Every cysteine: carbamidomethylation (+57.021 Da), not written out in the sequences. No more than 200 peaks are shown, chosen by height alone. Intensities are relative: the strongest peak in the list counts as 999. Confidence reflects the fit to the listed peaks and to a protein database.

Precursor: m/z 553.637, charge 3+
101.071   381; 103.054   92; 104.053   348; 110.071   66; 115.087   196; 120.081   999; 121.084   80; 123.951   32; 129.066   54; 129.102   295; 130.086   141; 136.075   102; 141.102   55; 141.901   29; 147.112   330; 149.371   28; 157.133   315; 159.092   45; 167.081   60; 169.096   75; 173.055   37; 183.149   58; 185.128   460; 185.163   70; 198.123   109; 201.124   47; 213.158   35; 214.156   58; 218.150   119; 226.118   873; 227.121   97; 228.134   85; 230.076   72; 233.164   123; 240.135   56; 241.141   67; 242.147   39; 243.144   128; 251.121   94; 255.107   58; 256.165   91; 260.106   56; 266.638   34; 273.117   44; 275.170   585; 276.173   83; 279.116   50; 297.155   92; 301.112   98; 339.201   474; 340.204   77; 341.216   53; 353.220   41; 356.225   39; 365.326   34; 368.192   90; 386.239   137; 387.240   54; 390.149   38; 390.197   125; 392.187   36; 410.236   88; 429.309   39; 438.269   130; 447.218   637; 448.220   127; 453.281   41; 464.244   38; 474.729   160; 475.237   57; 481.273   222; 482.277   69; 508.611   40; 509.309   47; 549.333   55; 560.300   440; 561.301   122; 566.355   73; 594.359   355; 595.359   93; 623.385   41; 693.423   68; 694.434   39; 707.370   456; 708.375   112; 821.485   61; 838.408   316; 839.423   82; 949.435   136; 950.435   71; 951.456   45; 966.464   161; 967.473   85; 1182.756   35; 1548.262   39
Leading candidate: LAAPQLVQMFIGDGAK (prob. 99%)
Modifications: none
Chemical formula: C75H123N19O21S
Bonds covered: 14 of 15
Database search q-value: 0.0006
Order not fixed by the main ion series: L1-A2
Annotated peaks:
147.112 y1
218.150 y2
275.170 y3
390.197 y4
447.218 y5
560.300 y6
707.370 y7
838.408 y8
966.464 y9
185.128 b2
256.165 b3
353.220 b4
481.273 b5
594.359 b6
693.423 b7
821.485 b8
129.102 y1-18
130.086 y1-17
201.124 y2-17
949.435 y9-17
474.729 y9-18^2
464.244 b5-17
157.133 a2
453.281 a5
129.066 internal GA
141.102 internal AP-28
169.096 internal AP
173.055 internal GD
185.163 internal LV-28
198.123 internal PQ-28
213.158 internal LV
214.156 internal QL-28
226.118 internal PQ
228.134 internal VQ
230.076 internal GDG
240.135 internal AAP
242.147 internal QL
251.121 internal MF-28
260.106 internal QM
279.116 internal MF
297.155 internal APQ
301.112 internal GDGA
339.201 internal PQL
341.216 internal QLV
368.192 internal AAPQ
410.236 internal APQL
438.269 internal PQLV
101.071 immonium Q
104.053 immonium M
120.081 immonium F
121.084 immonium F isotope
227.121 internal PQ isotope
276.173 y3 isotope
340.204 internal PQL isotope
448.220 y5 isotope
482.277 b5 isotope
561.301 y6 isotope
595.359 b6 isotope
708.375 y7 isotope
950.435 y9-17 isotope
967.473 y9 isotope

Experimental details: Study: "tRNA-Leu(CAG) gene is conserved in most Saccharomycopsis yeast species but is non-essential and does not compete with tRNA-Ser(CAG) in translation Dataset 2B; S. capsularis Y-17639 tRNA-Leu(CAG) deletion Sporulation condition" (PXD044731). Sampled organism(s): Saccharomycopsis capsularis. Conditions of this sample: strain: NRRL Y-17639; genotype: tRNA-Leu(CAG) deletion; material: cells; treatment: sporulation condition; medium: YM agar; time: 24 days at 25 °C. Peptides were generated by digestion with trypsin. The mass spectrometer used was Q Exactive, with HCD as the fragmentation method.